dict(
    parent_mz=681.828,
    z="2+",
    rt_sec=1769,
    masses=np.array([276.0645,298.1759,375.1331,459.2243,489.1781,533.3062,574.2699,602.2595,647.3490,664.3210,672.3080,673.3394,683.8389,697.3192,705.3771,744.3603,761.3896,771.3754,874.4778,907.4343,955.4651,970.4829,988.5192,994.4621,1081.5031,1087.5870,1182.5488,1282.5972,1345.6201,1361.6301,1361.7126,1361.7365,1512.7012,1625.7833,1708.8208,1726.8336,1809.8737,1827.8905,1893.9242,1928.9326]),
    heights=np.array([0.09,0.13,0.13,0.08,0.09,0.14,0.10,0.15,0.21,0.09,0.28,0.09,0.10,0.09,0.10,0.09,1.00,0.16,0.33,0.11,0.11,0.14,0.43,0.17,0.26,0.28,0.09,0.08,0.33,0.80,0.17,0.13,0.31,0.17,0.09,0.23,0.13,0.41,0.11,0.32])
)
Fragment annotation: y5 533.3062, y6 647.3490, y7 761.3896, y8 874.4778, y9 988.5192, y10 1087.5870, b2 276.0645, b3 375.1331, b4 489.1781, b5 602.2595, y7-NH3 744.3603, a5 574.2699
Assignment: C[Carbamidomethyl]DVNINNSTGIR [high]
Share of listed intensity explained: 37%
Observed mass: 1361.641 Da
Residues whose order the peaks leave open: C1-D2, S8-R12

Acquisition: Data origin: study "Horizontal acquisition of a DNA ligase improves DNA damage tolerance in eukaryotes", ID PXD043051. Sampled organism(s): Adineta vaga. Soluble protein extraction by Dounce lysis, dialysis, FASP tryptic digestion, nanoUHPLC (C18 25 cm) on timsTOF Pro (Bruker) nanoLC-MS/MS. Sample details: material: whole animal soluble protein extract. Digest: trypsin. Data acquired on timsTOF Pro.